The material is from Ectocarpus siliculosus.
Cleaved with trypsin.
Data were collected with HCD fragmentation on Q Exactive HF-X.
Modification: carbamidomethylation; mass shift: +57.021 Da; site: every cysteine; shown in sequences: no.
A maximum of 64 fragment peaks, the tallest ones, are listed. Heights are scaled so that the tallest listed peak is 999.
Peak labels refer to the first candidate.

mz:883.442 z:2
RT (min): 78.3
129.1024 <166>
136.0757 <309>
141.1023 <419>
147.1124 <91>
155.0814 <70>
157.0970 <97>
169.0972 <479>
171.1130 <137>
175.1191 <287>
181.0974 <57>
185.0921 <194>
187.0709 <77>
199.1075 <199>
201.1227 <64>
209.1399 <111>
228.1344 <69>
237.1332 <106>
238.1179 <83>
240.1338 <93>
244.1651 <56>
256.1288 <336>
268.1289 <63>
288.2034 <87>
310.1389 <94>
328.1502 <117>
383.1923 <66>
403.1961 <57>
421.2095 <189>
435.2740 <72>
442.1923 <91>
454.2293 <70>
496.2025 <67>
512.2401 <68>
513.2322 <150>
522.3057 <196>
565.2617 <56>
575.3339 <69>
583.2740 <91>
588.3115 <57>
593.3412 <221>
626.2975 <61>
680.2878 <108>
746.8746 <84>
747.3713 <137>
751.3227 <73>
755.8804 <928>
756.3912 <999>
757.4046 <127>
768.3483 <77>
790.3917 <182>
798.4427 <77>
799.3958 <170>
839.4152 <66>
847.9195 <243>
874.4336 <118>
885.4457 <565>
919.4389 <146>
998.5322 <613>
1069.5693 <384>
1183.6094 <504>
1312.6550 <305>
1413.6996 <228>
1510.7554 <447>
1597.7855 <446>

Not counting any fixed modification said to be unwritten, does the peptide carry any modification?
No reportable modification.

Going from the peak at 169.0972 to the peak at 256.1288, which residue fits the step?
Subtraction gives 87.0316, which matches the residue mass of serine (S) (87.0320).

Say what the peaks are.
[(175.1191, "y1"), (288.2034, "y2"), (435.2740, "y3"), (522.3057, "y4"), (593.3412, "y5"), (885.4457, "y7"), (998.5322, "y8"), (1069.5693, "y9"), (1183.6094, "y10"), (1312.6550, "y11"), (1413.6996, "y12"), (1510.7554, "y13"), (755.8804, "y13^2"), (1597.7855, "y14"), (799.3958, "y14^2"), (847.9195, "y15^2"), (169.0972, "b2"), (256.1288, "b3"), (454.2293, "b5"), (583.2740, "b6"), (768.3483, "b8"), (575.3339, "y5-18"), (746.8746, "y13-18^2"), (747.3713, "y13-17^2"), (790.3917, "y14-18^2"), (839.4152, "y15-17^2"), (238.1179, "b3-18"), (565.2617, "b6-18"), (680.2878, "b7-17"), (751.3227, "b8-17"), (141.1023, "a2"), (228.1344, "a3"), (874.4336, "precursor-18^2"), (157.0970, "internal PS-28"), (171.1130, "internal PT-28"), (181.0974, "internal PT-18"), (185.0921, "internal PS"), (199.1075, "internal PT"), (310.1389, "internal PTE-18"), (328.1502, "internal PTE"), (383.1923, "internal PSPT"), (442.1923, "internal PTEN"), (513.2322, "internal PTENA"), (136.0757, "immonium Y")]

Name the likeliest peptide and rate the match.
- APSPTENALEYASFLR, 99%

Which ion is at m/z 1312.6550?
Ion y11 is the peak at m/z 1312.6550: the last 11 residues (ENALEYASFLR), charge 1+.